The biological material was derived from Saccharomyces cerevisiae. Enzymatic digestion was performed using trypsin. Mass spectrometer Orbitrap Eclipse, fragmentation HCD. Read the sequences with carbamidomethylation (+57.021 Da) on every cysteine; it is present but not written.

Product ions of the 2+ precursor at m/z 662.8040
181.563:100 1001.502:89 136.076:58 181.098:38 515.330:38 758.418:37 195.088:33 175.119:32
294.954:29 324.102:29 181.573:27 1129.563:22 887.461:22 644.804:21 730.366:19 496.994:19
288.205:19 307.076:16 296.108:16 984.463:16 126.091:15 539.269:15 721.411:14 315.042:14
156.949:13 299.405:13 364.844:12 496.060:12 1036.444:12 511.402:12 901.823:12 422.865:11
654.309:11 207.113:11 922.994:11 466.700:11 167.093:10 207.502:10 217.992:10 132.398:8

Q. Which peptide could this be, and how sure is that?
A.
* YCNENEGK[+42.0106]IR: 0.99

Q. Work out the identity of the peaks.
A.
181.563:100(unknown) 1001.502:89(y8) 136.076:58(immonium Y) 181.098:38(unknown) 515.330:38(y4) 758.418:37(y6) 195.088:33(unknown) 175.119:32(y1)
294.954:29(unknown) 324.102:29(b2) 181.573:27(unknown) 1129.563:22(unknown) 887.461:22(y7) 644.804:21(unknown) 730.366:19(unknown) 496.994:19(unknown)
288.205:19(y2) 307.076:16(unknown) 296.108:16(a2) 984.463:16(unknown) 126.091:15(immonium K(ac)-NH3) 539.269:15(unknown) 721.411:14(unknown) 315.042:14(unknown)
156.949:13(unknown) 299.405:13(unknown) 364.844:12(unknown) 496.060:12(unknown) 1036.444:12(unknown) 511.402:12(unknown) 901.823:12(unknown) 422.865:11(unknown)
654.309:11(unknown) 207.113:11(unknown) 922.994:11(unknown) 466.700:11(unknown) 167.093:10(unknown) 207.502:10(unknown) 217.992:10(unknown) 132.398:8(unknown)

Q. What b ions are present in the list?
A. b2.